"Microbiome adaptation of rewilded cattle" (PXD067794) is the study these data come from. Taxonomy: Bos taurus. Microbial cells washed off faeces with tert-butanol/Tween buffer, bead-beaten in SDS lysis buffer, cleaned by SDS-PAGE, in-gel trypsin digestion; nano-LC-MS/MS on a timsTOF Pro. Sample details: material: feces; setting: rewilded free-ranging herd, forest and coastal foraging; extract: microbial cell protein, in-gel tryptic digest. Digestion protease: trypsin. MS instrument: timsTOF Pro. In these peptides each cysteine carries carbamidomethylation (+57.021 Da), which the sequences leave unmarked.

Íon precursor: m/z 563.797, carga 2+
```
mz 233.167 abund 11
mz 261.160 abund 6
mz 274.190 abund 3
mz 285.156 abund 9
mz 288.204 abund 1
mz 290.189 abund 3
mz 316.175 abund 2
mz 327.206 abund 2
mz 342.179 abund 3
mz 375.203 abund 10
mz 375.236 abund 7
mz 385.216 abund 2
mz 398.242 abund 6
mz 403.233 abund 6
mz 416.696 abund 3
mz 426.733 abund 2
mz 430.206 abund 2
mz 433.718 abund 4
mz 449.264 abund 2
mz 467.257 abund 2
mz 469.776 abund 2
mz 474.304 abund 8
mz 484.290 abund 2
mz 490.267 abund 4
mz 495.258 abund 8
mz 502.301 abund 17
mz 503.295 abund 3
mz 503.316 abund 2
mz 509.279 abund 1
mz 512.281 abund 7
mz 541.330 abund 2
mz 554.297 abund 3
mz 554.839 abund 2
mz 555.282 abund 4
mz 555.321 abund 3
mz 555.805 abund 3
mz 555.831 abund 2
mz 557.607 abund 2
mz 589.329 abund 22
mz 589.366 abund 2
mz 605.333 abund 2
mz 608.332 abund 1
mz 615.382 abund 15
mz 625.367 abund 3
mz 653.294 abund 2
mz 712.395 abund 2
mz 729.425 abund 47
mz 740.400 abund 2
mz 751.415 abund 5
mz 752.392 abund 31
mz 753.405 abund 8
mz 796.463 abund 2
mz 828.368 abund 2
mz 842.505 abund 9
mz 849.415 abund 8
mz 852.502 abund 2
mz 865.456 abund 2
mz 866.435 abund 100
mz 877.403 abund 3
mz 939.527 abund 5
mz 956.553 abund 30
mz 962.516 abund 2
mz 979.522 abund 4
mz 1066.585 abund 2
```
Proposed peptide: FLNYN(deam)VSIR (0.99)
Mods: deamidation on N5
Chemical formula: C52H79N13O15
Monoisotopic mass: 1125.5819 Da
Share of listed intensity explained: 47%
Bonds covered: 7 of 8
From protein: Phospholipase A2 (PLA2G2A, Q0IIC8)
Measured neutral mass: 1125.579 Da
Order not fixed by the main ion series: I8-R9
Peak identities:
```
mz 233.167 abund 11 (a2)
mz 261.160 abund 6 (b2)
mz 274.190 abund 3 (none)
mz 285.156 abund 9 (none)
mz 288.204 abund 1 (y2)
mz 290.189 abund 3 (none)
mz 316.175 abund 2 (none)
mz 327.206 abund 2 (none)
mz 342.179 abund 3 (none)
mz 375.203 abund 10 (b3)
mz 375.236 abund 7 (y3)
mz 385.216 abund 2 (none)
mz 398.242 abund 6 (none)
mz 403.233 abund 6 (none)
mz 416.696 abund 3 (none)
mz 426.733 abund 2 (none)
mz 430.206 abund 2 (none)
mz 433.718 abund 4 (y7++)
mz 449.264 abund 2 (none)
mz 467.257 abund 2 (none)
mz 469.776 abund 2 (none)
mz 474.304 abund 8 (y4)
mz 484.290 abund 2 (none)
mz 490.267 abund 4 (y8++)
mz 495.258 abund 8 (none)
mz 502.301 abund 17 (none)
mz 503.295 abund 3 (none)
mz 503.316 abund 2 (none)
mz 509.279 abund 1 (none)
mz 512.281 abund 7 (none)
mz 541.330 abund 2 (none)
mz 554.297 abund 3 (none)
mz 554.839 abund 2 (none)
mz 555.282 abund 4 (precursor-NH3++)
mz 555.321 abund 3 (none)
mz 555.805 abund 3 (none)
mz 555.831 abund 2 (none)
mz 557.607 abund 2 (none)
mz 589.329 abund 22 (y5)
mz 589.366 abund 2 (none)
mz 605.333 abund 2 (none)
mz 608.332 abund 1 (none)
mz 615.382 abund 15 (none)
mz 625.367 abund 3 (none)
mz 653.294 abund 2 (b5)
mz 712.395 abund 2 (none)
mz 729.425 abund 47 (none)
mz 740.400 abund 2 (none)
mz 751.415 abund 5 (none)
mz 752.392 abund 31 (y6)
mz 753.405 abund 8 (none)
mz 796.463 abund 2 (none)
mz 828.368 abund 2 (none)
mz 842.505 abund 9 (none)
mz 849.415 abund 8 (y7-NH3)
mz 852.502 abund 2 (none)
mz 865.456 abund 2 (none)
mz 866.435 abund 100 (y7)
mz 877.403 abund 3 (none)
mz 939.527 abund 5 (none)
mz 956.553 abund 30 (none)
mz 962.516 abund 2 (none)
mz 979.522 abund 4 (y8)
mz 1066.585 abund 2 (none)
```